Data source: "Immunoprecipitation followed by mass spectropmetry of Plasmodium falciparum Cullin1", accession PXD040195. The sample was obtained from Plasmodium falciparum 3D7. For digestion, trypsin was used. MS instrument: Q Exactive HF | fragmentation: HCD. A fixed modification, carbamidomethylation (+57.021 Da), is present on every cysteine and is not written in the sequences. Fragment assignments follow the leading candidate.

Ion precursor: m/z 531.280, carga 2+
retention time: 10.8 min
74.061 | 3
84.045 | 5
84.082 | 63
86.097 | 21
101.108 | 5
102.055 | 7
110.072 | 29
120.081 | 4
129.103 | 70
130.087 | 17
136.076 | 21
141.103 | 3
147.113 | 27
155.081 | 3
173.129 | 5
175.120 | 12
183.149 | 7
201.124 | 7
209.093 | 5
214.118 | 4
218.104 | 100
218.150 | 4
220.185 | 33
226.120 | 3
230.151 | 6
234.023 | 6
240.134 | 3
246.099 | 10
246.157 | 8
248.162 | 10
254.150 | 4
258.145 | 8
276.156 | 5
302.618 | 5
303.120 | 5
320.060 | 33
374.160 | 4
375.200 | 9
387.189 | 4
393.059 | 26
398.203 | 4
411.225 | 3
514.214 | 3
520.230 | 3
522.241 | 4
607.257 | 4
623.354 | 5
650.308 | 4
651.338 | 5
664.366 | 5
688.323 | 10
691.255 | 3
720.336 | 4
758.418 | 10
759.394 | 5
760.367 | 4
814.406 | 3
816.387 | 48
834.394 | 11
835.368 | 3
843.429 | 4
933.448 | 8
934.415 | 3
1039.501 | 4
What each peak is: 129.103 [y1-H2O], 84.082 [imm(K-NH3)], 816.387 [y7-H2O], 147.113 [y1], 86.097 [imm(L/I)], 130.087 [y1-NH3], 834.394 [y7], 258.145 [y2-H2O], 933.448 [y8], 102.055 [imm(E)], 84.045 [imm(E-H2O)], 276.156 [y2], 101.108 [a1], 387.189 [y3-H2O], 607.257 [y5], 720.336 [y6], 520.230 [y4]
Best hit: KVNLSDEEK
Probability correct: 0.99
Other candidates: none found
Modifications: none
Formula: C44H76N12O18
Calculated mass: 1060.5401 Da
Matched intensity: 41%
Source protein: Plasmodium RESA N-terminal domain-containing protein (PF3D7_1201000, Q8I635)
Protein positions: 91-99
Taxon: Plasmodium falciparum
Precursor neutral mass: 1060.545 Da
Residues the ladder does not order: D6-E7